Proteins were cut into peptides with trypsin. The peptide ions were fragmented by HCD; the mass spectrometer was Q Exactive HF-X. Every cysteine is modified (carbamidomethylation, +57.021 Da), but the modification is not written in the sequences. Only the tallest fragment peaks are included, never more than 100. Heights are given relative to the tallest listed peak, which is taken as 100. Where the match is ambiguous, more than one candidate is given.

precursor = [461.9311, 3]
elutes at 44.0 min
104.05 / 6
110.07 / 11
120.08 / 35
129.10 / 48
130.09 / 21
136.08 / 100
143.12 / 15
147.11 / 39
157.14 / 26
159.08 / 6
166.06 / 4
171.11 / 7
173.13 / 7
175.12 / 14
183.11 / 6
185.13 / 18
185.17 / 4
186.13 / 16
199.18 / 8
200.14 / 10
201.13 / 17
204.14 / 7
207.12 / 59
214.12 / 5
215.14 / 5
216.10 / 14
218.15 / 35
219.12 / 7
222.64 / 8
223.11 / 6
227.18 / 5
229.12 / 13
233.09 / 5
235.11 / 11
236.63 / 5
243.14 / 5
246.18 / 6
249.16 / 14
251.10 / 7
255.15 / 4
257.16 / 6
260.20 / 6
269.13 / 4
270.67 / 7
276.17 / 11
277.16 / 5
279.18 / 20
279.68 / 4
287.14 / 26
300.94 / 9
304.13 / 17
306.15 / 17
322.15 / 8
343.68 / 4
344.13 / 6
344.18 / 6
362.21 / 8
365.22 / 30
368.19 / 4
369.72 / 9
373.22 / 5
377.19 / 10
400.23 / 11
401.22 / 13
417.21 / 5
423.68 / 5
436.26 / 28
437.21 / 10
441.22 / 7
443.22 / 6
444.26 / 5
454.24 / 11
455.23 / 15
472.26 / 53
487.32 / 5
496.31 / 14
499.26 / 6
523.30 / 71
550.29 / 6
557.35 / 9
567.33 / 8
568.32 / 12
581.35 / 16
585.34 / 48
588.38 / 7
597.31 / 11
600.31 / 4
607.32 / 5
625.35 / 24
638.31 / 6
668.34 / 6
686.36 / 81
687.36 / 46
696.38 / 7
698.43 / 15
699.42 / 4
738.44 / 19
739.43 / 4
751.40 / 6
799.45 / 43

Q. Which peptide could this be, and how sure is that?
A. GKSQAILYSAFAK
Probability correct: 99%

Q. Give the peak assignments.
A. 147.11 -> y1 | 218.15 -> y2 | 365.22 -> y3 | 183.11 -> y3^2+ | 436.26 -> y4 | 523.30 -> y5 | 686.36 -> y6 | 343.68 -> y6^2+ | 799.45 -> y7 | 400.23 -> y7^2+ | 186.13 -> b2 | 401.22 -> b4 | 472.26 -> b5 | 236.63 -> b5^2+ | 585.34 -> b6 | 698.43 -> b7 | 129.10 -> y1-18 | 130.09 -> y1-17 | 200.14 -> y2-18 | 201.13 -> y2-17 | 255.15 -> b3-18 | 454.24 -> b5-18 | 455.23 -> b5-17 | 567.33 -> b6-18 | 568.32 -> b6-17 | 557.35 -> a6 | 157.14 -> AI-28 internal | 159.08 -> SA internal | 185.13 -> AI internal | 216.10 -> SQ internal | 219.12 -> AF internal | 223.11 -> YS-28 internal | 233.09 -> YS-18 internal | 251.10 -> YS internal | 269.13 -> SQA-18 internal | 287.14 -> SQA internal | 304.13 -> YSA-18 internal | 306.15 -> SAF internal | 322.15 -> YSA internal | 377.19 -> SAFA internal | 120.08 -> imm(F) | 136.08 -> imm(Y)